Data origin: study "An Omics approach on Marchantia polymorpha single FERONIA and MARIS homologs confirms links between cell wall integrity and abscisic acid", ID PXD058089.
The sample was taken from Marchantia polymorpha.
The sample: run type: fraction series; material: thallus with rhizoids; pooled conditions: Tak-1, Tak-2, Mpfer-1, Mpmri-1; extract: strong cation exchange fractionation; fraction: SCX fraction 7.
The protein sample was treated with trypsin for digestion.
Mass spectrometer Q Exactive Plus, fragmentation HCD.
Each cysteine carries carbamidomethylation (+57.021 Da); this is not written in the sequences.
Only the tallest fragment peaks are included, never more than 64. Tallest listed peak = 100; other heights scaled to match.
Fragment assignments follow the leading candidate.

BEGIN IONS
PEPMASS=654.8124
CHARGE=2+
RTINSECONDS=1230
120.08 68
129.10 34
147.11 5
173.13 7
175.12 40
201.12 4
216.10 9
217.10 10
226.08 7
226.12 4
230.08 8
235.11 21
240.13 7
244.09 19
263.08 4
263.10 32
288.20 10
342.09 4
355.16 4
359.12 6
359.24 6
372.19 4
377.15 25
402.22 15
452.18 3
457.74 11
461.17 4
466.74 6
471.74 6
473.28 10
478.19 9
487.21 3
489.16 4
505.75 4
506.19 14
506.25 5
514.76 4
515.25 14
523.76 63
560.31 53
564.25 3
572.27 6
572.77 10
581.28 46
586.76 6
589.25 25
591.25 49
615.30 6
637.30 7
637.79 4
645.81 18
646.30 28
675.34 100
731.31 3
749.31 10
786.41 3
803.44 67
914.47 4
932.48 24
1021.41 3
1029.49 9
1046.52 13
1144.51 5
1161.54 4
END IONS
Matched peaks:
175.12  y1+
288.20  y2+
359.24  y3+
473.28  y4+
560.31  y5+
675.34  y6+
803.44  y7+
402.22  y7++
932.48  y8+
466.74  y8++
1046.52  y9+
523.76  y9++
1161.54  y10+
581.28  y10++
263.10  b2+
377.15  b3+
506.19  b4+
749.31  b6+
1021.41  b9+
786.41  y7-NH3+
914.47  y8-H2O+
457.74  y8-H2O++
1029.49  y9-NH3+
514.76  y9-H2O++
515.25  y9-NH3++
572.27  y10-H2O++
572.77  y10-NH3++
489.16  b4-NH3+
235.11  a2+
478.19  a4+
645.81  precursor-H2O++
646.30  precursor-NH3++
216.10  int. NE-CO
226.08  int. NE-H2O
230.08  int. DN
244.09  int. NE
372.19  int. NEK
120.08  imm F
Putative peptide: FDNEKDSNAIR
ID confidence: 99%
Also possible: n/a
Modified residues: none; Calculated monoisotopic mass: 1307.6106 Da; Precursor error: -0.3 ppm; Intensity explained: 78%; Bond coverage: 10 of 10; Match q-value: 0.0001; Residues the ladder does not order: none